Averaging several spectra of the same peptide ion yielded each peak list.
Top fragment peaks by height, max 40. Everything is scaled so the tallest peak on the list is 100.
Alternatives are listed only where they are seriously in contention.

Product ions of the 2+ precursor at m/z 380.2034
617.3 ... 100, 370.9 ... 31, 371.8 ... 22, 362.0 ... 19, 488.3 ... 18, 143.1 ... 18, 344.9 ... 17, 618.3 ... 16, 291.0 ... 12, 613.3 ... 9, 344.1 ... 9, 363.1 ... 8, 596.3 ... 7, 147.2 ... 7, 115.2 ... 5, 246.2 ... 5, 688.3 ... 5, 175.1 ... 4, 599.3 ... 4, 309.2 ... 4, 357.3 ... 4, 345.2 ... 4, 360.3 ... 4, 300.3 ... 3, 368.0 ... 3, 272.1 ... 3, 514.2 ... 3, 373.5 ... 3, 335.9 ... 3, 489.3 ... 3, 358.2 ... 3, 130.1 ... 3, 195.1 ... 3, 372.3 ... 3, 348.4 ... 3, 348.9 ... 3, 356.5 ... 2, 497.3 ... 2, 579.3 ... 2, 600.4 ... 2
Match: AAENQVK, confident
Modified residues: none
Elemental formula: C31H54N10O12
Explained intensity: 70%
From protein: 3-isopropylmalate dehydratase (leu2, O14289)
Taxon: Schizosaccharomyces pombe
Order not fixed by the main ion series: N4-Q5
Fragment assignments: {"a2": 115.2, "y1-NH3": 130.1, "b2": 143.1, "y1": 147.2, "y2": 246.2, "b3": 272.1, "y5++": 309.2, "y6++": 344.9, "y3-NH3": 357.3, "p-H2O++": 370.9, "y4": 488.3, "y4 iso1": 489.3, "b5-NH3": 497.3, "b5": 514.2, "b6-NH3": 596.3, "y5-H2O": 599.3, "b6": 613.3, "y5": 617.3, "y5 iso1": 618.3, "y6": 688.3}

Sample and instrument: Organism of origin: Schizosaccharomyces pombe. Dissociation method: CID. Fragment m/z values are accurate only to about 0.5.